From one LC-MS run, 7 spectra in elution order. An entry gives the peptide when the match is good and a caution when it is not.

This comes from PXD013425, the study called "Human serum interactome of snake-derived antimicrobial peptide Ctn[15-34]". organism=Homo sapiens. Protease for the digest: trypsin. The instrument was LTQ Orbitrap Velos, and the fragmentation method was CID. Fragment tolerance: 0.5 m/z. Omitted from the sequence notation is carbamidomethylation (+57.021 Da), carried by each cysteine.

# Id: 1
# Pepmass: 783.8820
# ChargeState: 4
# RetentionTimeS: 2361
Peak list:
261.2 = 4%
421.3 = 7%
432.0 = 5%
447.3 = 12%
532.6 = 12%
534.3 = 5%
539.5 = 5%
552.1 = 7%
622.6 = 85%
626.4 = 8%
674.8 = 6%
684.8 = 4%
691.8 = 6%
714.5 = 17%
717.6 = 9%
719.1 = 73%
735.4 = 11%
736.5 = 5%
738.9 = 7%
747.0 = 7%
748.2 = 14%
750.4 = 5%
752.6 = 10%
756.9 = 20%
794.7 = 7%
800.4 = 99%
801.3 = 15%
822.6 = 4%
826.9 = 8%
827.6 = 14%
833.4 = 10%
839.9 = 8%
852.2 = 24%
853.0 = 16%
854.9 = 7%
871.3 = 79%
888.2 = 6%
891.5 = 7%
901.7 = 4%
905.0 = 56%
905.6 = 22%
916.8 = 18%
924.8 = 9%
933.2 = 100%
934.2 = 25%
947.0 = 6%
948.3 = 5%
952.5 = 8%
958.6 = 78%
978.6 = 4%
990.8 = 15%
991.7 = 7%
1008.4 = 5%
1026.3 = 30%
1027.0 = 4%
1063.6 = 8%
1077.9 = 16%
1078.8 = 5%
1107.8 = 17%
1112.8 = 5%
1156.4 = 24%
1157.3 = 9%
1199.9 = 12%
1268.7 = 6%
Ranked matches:
1. FLCTGGVSPYADPN(+0.98)TCRGDSGGPLIVHKR: high
Molecular formula: C134H210N40O43S2
Bond coverage: 13 of 28
Peak identities: 539.5 -> y_4; 432.0 -> y_7(2+); 1063.6 -> y_10; 532.6 -> y_10(2+); 826.9 -> y_15(2+); 933.2 -> y_17(2+); 622.6 -> y_17(3+); 990.8 -> y_18(2+); 1026.3 -> y_19(2+); 1156.4 -> y_21(2+); 1199.9 -> y_22(2+); 800.4 -> y_22(3+); 833.4 -> y_23(3+); 852.2 -> y_24(3+); 905.0 -> y_26(3+); 261.2 -> b_2; 421.3 -> b_3; 735.4 -> b_7; 822.6 -> b_8; 1268.7 -> b_12; 958.6 -> y_9-H2O; 871.3 -> b_16(2+) or y_25(3+); 1107.8 -> y_20(2+) or b_21(2+); 736.5 -> b_7 M+1

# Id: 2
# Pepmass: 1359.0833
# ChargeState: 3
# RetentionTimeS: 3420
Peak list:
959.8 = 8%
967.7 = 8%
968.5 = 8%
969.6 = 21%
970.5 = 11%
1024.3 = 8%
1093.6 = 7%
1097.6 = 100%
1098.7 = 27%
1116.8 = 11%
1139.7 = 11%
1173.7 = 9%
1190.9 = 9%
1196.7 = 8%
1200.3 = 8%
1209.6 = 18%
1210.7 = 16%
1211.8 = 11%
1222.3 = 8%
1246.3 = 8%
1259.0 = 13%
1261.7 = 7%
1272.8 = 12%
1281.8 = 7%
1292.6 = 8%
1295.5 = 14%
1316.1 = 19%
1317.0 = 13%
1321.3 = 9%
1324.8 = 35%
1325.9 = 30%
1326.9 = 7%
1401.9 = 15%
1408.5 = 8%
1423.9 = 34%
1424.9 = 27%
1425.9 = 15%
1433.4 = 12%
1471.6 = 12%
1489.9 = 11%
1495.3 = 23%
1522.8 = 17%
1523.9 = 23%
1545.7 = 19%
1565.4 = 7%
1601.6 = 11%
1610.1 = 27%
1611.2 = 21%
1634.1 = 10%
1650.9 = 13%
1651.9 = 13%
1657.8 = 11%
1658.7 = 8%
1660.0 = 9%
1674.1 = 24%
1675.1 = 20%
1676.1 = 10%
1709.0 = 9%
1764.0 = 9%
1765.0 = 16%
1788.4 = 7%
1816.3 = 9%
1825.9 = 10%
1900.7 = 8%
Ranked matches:
1. VTGWGNLKETWTAN(+0.98)VGKGQPSVLQVVNLPIVERPVCK: low
2. VTGWGNLKETWTANVGKGQ(+0.98)PSVLQVVNLPIVERPVCK: very low
3. VTGWGNLKETWTANVGKGQPSVLQVVN(+0.98)LPIVERPVCK: very low
4. VTGWGNLKETWTANVGKGQPSVLQ(+0.98)VVNLPIVERPVCK: very low
Peak identities (best match): 1097.6 -> y_9; 1210.7 -> y_10; 1324.8 -> y_11; 1423.9 -> y_12; 1522.8 -> y_13; 1650.9 -> y_14; 1764.0 -> y_15; 1024.3 -> y_18(2+); 1259.0 -> y_23(2+); 1316.1 -> y_24(2+); 1495.3 -> y_27(2+); 1788.4 -> y_32(2+); 1292.6 -> y_35(3+); 1272.8 -> b_11; 1433.4 -> b_27(2+); 1489.9 -> b_28(2+); 1709.0 -> b_32(2+); 1825.9 -> b_17-H2O; 1116.8 -> y_20(2+) or y_30(3+); 1098.7 -> y_9 M+1; 1211.8 -> y_10 M+1; 1325.9 -> y_11 M+1; 1424.9 -> y_12 M+1; 1651.9 -> y_14 M+1

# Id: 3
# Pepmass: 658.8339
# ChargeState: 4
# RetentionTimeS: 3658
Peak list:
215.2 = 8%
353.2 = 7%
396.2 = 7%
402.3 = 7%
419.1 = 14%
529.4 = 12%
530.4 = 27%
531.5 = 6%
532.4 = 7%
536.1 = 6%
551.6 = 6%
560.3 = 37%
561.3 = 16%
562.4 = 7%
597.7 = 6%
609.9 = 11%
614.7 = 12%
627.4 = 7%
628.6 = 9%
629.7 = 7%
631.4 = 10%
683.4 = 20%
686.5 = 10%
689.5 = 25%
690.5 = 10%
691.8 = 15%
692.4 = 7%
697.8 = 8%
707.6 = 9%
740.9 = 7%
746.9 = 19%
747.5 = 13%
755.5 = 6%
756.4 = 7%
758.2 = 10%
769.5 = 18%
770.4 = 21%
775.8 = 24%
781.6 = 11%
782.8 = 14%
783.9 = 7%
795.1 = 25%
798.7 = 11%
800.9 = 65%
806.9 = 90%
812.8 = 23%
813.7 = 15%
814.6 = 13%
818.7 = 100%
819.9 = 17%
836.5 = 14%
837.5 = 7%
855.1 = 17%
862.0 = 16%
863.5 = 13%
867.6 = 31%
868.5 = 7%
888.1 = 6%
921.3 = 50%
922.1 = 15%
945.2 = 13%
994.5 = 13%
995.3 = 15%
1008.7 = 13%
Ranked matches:
1. TILDDLRAEDHFSVIDFNQNIR selected as M+1: moderate
2. TILDDLRAEDHFSVIDFN(+0.98)QNIR: very low
Peak identities (best match): 402.3 -> y_3; 530.4 -> y_4; 396.2 -> y_6(2+); 867.6 -> y_14(2+); 215.2 -> b_2; 806.9 -> b_14(2+); 863.5 -> b_15(2+); 921.3 -> b_16(2+); 994.5 -> b_17(2+); 627.4 -> y_5-NH3; 631.4 -> b_11-H2O(2+); 531.5 -> y_4 M+1

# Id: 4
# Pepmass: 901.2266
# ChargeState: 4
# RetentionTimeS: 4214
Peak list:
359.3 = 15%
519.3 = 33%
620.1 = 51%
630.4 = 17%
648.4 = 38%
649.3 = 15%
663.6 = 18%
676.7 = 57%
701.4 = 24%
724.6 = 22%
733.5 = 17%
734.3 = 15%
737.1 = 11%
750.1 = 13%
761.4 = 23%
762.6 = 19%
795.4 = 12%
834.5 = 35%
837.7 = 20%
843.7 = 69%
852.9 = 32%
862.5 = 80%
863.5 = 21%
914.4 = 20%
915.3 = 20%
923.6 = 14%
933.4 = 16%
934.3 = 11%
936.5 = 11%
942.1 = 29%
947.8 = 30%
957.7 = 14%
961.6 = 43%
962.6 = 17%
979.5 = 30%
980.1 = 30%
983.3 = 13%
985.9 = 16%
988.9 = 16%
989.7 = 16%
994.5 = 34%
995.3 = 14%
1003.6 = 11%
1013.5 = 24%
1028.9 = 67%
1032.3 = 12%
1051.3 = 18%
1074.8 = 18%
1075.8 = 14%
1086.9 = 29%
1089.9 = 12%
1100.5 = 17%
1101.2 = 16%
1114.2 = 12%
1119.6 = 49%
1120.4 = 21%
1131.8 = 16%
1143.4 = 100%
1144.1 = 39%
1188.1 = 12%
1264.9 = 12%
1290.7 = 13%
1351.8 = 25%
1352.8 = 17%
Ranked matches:
1. SGNTFRPEVHLLPPPSEELALNELVTLT(+27.99)CLAR: high
2. SGNTFRPEVHLLPPPSEELALNELVT(+27.99)LTCLAR: very low
Molecular formula: C159H257N43O50S
Bond coverage: 14 of 31
Peak identities (best match): 359.3 -> y_3; 519.3 -> y_4; 648.4 -> y_5; 761.4 -> y_6; 862.5 -> y_7; 961.6 -> y_8; 1074.8 -> y_9; 620.1 -> b_11(2+); 1351.8 -> b_12; 676.7 -> b_12(2+); 994.5 -> b_18(2+); 1051.3 -> b_19(2+); 1086.9 -> b_20(2+); 1143.4 -> b_21(2+); 1264.9 -> b_23(2+); 843.7 -> b_23(3+); 1119.6 -> b_30(3+); 630.4 -> y_5-H2O; 1028.9 -> b_28(3+) or y_18(2+); 649.3 -> y_5 M+1; 863.5 -> y_7 M+1; 962.6 -> y_8 M+1; 1075.8 -> y_9 M+1; 1352.8 -> b_12 M+1

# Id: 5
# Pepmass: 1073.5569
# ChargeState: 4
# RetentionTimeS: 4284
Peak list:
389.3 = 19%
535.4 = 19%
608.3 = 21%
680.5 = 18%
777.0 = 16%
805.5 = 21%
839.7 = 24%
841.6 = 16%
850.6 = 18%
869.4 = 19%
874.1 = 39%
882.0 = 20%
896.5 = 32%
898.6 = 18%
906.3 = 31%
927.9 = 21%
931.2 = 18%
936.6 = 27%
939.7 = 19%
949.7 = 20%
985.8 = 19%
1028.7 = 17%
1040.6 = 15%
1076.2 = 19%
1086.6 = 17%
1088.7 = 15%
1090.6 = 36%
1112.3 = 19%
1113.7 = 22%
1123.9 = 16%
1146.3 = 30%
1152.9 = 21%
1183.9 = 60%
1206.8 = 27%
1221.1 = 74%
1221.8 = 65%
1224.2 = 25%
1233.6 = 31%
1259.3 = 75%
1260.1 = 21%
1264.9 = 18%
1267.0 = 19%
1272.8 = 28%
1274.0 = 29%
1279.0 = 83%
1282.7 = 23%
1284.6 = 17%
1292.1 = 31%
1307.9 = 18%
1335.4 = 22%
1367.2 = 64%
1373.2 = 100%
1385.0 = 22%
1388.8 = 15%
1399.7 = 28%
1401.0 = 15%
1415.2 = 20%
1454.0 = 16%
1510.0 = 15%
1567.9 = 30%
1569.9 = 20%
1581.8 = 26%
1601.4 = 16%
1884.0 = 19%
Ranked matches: unassigned

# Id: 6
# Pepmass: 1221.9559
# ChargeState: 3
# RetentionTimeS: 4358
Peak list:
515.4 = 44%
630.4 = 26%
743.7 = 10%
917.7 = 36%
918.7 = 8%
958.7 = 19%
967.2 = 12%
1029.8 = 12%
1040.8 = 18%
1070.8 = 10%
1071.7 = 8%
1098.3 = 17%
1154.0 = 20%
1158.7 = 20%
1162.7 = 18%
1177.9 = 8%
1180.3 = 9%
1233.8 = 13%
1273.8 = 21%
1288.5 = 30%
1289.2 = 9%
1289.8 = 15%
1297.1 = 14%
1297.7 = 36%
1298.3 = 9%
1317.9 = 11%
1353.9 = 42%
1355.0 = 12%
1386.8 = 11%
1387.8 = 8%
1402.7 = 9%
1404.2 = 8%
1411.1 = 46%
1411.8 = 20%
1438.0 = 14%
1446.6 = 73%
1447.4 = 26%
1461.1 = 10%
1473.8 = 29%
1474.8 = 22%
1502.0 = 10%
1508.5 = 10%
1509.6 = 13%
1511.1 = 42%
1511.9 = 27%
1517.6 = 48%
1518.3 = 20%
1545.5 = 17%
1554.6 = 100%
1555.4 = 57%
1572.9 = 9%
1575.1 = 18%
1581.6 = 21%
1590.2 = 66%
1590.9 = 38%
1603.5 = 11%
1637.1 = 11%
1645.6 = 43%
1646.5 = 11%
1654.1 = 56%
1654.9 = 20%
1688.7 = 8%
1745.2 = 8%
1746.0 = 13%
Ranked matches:
1. GSLVQASEANLQAAQ(+0.98)DFVRGFSLDEATNLN(+0.98)GGLLR: moderate
Peak identities: 515.4 -> y_5; 630.4 -> y_6; 1029.8 -> y_10; 1158.7 -> y_11; 1273.8 -> y_12; 1386.8 -> y_13; 1473.8 -> y_14; 917.7 -> y_17(2+); 967.2 -> y_18(2+); 1040.8 -> y_19(2+); 1098.3 -> y_20(2+); 1162.7 -> y_21(2+); 1233.8 -> y_23(2+); 1297.7 -> y_24(2+); 1411.1 -> y_26(2+); 1446.6 -> y_27(2+); 1511.1 -> y_28(2+); 1554.6 -> y_29(2+); 1590.2 -> y_30(2+); 1654.1 -> y_31(2+); 1353.9 -> b_26(2+); 1404.2 -> b_27(2+); 1517.6 -> b_29(2+); 1745.2 -> b_34(2+); 1645.6 -> y_31-H2O(2+); 958.7 -> y_9 or y_18-NH3(2+); 1387.8 -> y_13 M+1; 1474.8 -> y_14 M+1

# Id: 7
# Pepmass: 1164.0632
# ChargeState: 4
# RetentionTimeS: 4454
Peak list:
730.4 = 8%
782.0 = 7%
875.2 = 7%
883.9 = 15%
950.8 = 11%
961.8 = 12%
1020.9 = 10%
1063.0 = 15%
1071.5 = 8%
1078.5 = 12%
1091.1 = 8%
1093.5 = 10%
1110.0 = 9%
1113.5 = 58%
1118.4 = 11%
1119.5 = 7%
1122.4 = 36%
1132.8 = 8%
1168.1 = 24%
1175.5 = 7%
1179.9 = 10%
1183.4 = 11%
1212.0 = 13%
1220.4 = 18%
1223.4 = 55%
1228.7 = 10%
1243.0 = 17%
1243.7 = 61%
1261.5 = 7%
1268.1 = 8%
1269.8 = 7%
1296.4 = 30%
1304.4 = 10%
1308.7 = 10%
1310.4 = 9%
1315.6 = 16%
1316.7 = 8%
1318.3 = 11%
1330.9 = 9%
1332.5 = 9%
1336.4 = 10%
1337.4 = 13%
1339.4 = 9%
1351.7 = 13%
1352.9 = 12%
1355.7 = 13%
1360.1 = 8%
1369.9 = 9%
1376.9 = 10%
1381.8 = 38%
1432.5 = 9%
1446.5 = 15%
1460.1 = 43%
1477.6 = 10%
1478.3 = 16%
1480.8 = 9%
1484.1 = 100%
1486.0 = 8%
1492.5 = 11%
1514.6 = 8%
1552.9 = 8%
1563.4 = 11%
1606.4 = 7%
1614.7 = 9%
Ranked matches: not identified